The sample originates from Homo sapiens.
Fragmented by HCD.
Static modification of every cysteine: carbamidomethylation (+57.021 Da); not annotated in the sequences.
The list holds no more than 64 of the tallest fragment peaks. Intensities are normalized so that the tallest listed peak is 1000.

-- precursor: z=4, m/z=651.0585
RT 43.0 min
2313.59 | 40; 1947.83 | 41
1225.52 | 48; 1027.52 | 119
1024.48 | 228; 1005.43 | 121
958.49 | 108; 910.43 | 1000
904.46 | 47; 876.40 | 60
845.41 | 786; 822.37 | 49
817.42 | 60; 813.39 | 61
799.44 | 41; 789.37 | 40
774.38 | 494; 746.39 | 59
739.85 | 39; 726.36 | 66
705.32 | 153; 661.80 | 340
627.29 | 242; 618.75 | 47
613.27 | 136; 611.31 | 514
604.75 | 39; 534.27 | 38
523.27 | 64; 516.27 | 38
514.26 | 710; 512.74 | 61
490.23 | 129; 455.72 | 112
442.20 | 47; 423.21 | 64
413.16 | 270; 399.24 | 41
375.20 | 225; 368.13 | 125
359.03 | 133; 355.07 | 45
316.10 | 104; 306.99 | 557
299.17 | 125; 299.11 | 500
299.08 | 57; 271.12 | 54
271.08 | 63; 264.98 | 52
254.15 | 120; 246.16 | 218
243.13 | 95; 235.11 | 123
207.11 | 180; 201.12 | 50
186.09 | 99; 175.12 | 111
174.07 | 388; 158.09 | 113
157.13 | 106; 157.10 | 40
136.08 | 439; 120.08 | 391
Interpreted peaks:
y1	175.12
y2	246.16
y3	375.20
y4	490.23
y5	627.29
y6	726.36
y7	813.39
y8	910.43
y8^2	455.72
y9	1024.48
y9^2	512.74
b6	789.37
y1-17	158.09
immonium F	120.08
immonium Y	136.08
Leading candidate: (carb)-KIEDPYAISFSPWNPSVHDEAR, 90%
Mods: carbamylation on the N-terminus
Chemical formula: C117H169N31O37
Precursor error: -9.5 ppm
Explained intensity: 31%
Measured neutral mass: 2600.205 Da
Stretches of unproven order: K1-Y6, A7-W13